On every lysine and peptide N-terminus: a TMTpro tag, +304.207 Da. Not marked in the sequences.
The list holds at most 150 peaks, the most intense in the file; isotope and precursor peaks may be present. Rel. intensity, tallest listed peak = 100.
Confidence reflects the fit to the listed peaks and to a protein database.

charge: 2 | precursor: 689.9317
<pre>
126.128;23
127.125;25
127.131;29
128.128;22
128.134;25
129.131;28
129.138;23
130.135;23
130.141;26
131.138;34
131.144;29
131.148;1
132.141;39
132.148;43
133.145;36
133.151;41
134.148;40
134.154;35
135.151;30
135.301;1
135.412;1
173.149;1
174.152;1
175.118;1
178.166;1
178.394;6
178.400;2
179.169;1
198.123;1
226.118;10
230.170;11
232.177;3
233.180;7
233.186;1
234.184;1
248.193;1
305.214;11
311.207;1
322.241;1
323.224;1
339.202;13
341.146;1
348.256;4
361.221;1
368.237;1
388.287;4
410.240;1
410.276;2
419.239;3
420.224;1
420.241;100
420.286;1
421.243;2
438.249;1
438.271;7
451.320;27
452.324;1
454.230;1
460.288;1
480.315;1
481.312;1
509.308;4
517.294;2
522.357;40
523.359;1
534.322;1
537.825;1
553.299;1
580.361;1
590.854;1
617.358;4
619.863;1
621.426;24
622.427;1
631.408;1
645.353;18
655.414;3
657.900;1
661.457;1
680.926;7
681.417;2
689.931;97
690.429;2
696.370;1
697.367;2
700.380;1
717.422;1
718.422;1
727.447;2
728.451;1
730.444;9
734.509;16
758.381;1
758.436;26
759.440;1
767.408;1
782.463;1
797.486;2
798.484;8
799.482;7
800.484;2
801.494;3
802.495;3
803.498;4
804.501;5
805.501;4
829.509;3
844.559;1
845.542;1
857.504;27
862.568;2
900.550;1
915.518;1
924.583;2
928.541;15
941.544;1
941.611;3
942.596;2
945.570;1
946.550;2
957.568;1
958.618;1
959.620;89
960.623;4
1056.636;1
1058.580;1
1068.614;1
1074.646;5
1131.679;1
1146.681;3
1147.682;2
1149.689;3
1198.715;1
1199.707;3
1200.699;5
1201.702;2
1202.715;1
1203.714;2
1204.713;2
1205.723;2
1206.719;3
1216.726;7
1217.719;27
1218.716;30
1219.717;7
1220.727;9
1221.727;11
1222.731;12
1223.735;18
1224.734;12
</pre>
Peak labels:
mz,ion
451.320,y1+ +K
522.357,y2+ +A
621.426,y3+ +V
734.509,y4+ +L
862.568,y5+ +Q
959.620,y6+ +P
480.315,y6++
420.241,b1+ +D
517.294,b2+ +P
645.353,b3+ +Q
758.436,b4+ +L
857.504,b5+ +V
928.541,b6+ +A
845.542,y5-NH3+
942.596,y6-NH3+
617.358,a3+
730.444,a4+
829.509,a5+
900.550,a6+
680.926,prec-H2O++
681.417,prec-NH3++
689.931,prec++
198.123,int. PQ-CO
226.118,int. PQ
339.202,int. PQL
438.271,int. PQLV
509.308,int. PQLVA
305.214,intact tag
126.128,reporter
127.125,reporter
127.131,reporter
128.128,reporter
128.134,reporter
129.131,reporter
129.138,reporter
130.135,reporter
130.141,reporter
131.138,reporter
131.144,reporter
131.148,reporter
132.141,reporter
132.148,reporter
133.145,reporter
133.151,reporter
134.148,reporter
134.154,reporter
135.151,reporter
421.243,b1+ isotope
452.324,y1+ isotope
523.359,y2+ isotope
622.427,y3+ isotope
690.429,prec++ isotope
759.440,b4+ isotope
960.623,y6+ isotope
Sequences that fit:
  DPQLVAK	99%
Calculated monoisotopic mass: 1377.8477 Da | Explained intensity: 79% | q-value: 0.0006

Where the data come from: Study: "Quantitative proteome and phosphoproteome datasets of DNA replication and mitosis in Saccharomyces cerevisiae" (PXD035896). The biological source of the sample is Saccharomyces cerevisiae. Cells harvested by centrifugation, rinsed with 20% TCA, digested, TMT-labelled and multiplexed; proteome and phosphopeptide-enriched fractions analysed on Orbitrap Fusion Lumos and Orbitrap Eclipse. The sample: strain: W303; material: cells; genotype: wild type; medium: YEPD (yeast extract, peptone, glucose); method: TMT isobaric labelling. Proteolysis was carried out with trypsin. Method used for fragmentation: HCD.